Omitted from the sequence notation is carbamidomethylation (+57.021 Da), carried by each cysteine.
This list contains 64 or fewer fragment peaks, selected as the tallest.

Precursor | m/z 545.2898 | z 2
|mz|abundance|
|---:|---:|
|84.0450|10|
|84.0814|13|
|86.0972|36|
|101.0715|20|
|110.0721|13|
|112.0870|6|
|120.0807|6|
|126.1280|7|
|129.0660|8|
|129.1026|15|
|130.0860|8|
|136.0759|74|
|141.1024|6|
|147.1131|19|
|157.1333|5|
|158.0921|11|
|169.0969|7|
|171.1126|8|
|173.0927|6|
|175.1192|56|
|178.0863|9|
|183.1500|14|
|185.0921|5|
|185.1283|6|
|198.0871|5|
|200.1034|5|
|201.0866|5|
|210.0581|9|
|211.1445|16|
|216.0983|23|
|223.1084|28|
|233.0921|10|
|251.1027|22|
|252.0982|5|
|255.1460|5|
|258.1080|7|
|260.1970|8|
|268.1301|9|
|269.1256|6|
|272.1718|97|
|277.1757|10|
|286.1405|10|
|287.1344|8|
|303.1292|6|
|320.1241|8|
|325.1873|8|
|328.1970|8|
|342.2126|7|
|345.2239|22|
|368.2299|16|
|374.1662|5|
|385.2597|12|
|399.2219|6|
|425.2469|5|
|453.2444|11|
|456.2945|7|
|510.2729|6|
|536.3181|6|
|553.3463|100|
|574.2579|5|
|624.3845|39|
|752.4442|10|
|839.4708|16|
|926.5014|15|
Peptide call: YSSQAPAPLR
Match probability: 99%
Not ruled out: none
Precursor mass error: +3.3 ppm; Share of listed intensity explained: 63%; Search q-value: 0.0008; Protein match: Aggrecan core protein (CELE_T23E7.2, H2KZS2); Location: 720-729
Annotated peaks: immonium Q-NH3 84.0450, immonium L/I 86.0972, immonium Q 101.0715, immonium R-NH3 112.0870, immonium Y 136.0759, int AP-CO 141.1024, y_1-NH3 158.0921, int AP 169.0969, y_1 175.1192, int PL-CO 183.1500, int SQ-H2O 198.0871, int QA 200.1034, int PL 211.1445, int SQ 216.0983, a_2 223.1084, b_2-H2O 233.0921, b_2 251.1027, int SQA-H2O 269.1256, y_5²⁺ 277.1757, int SQA 287.1344, int SSQ 303.1292, b_3-H2O 320.1241, y_3-NH3 368.2299, int SSQA 374.1662, y_3 385.2597, y_4 456.2945, y_5-NH3 536.3181, y_5 553.3463, y_6 624.3845, y_7 752.4442, y_8 839.4708, y_9 926.5014

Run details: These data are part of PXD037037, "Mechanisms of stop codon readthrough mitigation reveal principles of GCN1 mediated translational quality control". Species listed for the study: Caenorhabditis elegans and Homo sapiens. The digestion used trypsin. MS/MS on Q Exactive HF, fragmentation by HCD.